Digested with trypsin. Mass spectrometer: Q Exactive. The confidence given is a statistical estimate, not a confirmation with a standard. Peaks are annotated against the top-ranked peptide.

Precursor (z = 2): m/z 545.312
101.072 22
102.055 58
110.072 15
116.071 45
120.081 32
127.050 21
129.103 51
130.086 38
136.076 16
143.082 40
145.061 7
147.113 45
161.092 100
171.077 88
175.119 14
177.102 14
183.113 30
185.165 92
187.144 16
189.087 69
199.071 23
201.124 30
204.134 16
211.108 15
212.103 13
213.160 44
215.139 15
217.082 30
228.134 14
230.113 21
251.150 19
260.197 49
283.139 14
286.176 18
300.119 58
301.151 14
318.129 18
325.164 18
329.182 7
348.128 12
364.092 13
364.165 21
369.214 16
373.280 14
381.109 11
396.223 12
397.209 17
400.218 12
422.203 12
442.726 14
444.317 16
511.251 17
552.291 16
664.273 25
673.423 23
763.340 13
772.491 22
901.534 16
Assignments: 147.113: y1+ +K; 260.197: y2+ +L; 373.280: y3+ +I; 444.317: y4+ +A; 673.423: y6+ +QT; 772.491: y7+ +V; 901.534: y8+ +E; 189.087: b2+ +TS; 318.129: b3+ +E; 129.103: y1-H2O+; 130.086: y1-NH3+; 171.077: b2-H2O+; 300.119: b3-H2O+; 161.092: a2+; 283.139: int(QTA-H2O); 286.176: int(TAI); 301.151: int(QTA); 329.182: int(VQT); 400.218: int(VQTA); 101.072: imm. Q; 102.055: imm. E
Likeliest peptide: TSEVQTAILK, probability 99%
Modified residues: none
Theoretical neutral mass: 1088.6077 Da
Cleavages seen: 7 of 9
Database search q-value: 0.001